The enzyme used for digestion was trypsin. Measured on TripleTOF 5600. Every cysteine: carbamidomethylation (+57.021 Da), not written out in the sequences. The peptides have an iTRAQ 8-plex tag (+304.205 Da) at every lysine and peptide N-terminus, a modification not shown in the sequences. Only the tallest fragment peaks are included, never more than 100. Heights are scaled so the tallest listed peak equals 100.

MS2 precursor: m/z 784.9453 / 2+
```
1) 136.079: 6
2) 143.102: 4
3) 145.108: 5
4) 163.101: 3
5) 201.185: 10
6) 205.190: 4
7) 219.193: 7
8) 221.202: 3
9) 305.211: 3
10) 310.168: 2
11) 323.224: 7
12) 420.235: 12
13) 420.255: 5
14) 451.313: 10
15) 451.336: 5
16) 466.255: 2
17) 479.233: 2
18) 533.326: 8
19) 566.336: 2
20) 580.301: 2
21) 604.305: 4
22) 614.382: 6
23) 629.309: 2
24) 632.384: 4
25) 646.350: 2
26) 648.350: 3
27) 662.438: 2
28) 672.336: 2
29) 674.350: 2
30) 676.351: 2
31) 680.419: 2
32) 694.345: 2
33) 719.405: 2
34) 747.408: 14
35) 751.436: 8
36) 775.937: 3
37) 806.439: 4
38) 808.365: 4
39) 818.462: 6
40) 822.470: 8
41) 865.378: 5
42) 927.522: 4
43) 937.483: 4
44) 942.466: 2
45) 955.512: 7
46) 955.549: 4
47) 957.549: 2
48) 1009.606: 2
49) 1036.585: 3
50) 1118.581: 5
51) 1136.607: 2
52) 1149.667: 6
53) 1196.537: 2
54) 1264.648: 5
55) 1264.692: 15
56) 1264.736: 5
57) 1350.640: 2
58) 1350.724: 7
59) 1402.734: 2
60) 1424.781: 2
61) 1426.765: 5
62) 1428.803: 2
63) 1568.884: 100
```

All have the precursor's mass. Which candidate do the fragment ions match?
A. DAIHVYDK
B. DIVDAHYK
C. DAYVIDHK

Best fit: B
b and y ions that find a matching peak: 5 for A, 13 for B and 4 for C.

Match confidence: 99%
Labelled peaks: precursor 1568.884, b4 747.408, b1 420.235, y1 451.313, b2 533.326, y3 751.436, y4 822.470, b6 955.512, immonium Y 136.079, y2 614.382, b5 818.462, y7 1149.667, b7 1118.581, b3 632.384, a6 927.522, cleaved tag 305.211, y6 1036.585, precursor-H2O++ 775.937, y7-H2O++ 566.336